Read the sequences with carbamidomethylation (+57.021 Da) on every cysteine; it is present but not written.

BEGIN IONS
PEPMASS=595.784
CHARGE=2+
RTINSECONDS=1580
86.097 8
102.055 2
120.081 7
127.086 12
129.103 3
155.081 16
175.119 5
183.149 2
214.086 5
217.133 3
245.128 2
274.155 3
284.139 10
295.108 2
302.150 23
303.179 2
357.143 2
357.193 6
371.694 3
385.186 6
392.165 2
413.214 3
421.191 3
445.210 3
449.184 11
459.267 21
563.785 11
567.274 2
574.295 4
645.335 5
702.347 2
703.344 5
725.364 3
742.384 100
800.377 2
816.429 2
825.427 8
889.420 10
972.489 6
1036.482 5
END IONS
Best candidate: GPFM[+15.9949]PADGVQR
Chance of being right: 99%
PTMs: oxidation on M4 | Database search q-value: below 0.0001 | Source protein: Uncharacterized protein (SMACR_01063, A0A8S8ZGW3) | Measured neutral mass: 1189.553 Da | Residues the ladder does not order: G8-V9
Peak assignments:
mz,ion
175.119,y1
303.179,y2
459.267,y4
574.295,y5
645.335,y6
742.384,y7
371.694,y7(2+)
889.420,y8
445.210,y8(2+)
1036.482,y9
567.274,y10(2+)
155.081,b2
302.150,b3
449.184,b4
725.364,y7-NH3
413.214,y8-CH4SO(2+)
972.489,y9-CH4SO
284.139,b3-H2O
385.186,b4-CH4SO
127.086,a2
274.155,a3
421.191,a4
563.785,p-CH4SO(2+)
217.133,PF-CO internal
245.128,PF internal
295.108,FM[+15.9949] internal
392.165,PFM[+15.9949] internal
120.081,immonium F

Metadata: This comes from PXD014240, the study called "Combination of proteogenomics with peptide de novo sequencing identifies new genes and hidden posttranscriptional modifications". In terms of species, the sample is from Sordaria macrospora. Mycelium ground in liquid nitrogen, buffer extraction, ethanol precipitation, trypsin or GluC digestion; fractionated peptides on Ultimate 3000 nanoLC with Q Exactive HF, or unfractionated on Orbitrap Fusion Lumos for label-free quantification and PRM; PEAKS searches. The sample: strain: R19027 (wild type); genotype: wild type; genome: PRJNA391581; material: mycelium; time: 7 days; medium: BMM liquid medium; method: trypsin digestion, pH 8. The peptides result from digestion with trypsin.